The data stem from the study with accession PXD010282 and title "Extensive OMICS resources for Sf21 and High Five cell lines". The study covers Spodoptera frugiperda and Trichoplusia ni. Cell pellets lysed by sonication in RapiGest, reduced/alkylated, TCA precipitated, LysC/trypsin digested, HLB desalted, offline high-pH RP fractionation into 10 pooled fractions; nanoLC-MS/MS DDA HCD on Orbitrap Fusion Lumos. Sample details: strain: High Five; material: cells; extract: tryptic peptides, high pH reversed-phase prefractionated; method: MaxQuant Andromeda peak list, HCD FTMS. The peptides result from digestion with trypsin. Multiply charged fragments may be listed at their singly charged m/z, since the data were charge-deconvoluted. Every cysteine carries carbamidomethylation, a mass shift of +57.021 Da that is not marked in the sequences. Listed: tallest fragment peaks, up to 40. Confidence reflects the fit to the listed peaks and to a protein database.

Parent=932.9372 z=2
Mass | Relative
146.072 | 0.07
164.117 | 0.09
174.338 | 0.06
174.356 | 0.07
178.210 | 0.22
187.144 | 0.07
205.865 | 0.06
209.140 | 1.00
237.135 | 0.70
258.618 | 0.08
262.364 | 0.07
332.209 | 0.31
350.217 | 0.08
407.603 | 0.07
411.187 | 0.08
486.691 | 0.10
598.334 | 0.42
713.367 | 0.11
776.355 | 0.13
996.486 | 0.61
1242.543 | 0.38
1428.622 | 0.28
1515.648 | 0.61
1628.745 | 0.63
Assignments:
- a2, 209.140
- b2, 237.135
- y13, 1628.745
- y12, 1515.648
- y8, 996.486
- y4, 598.334
- y10, 1242.543
- b3-H2O, 332.209
- y11, 1428.622
- y5, 713.367
- b3, 350.217
Interpretation: HVISWMDAPDDLYFR (99%)
Formula: C86H121N21O24S | Matched intensity: 81% | Bond coverage: 7 of 14 | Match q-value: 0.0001 | Residues whose order the peaks leave open: H1-V2, M6-D7, A8-D10, L12-R15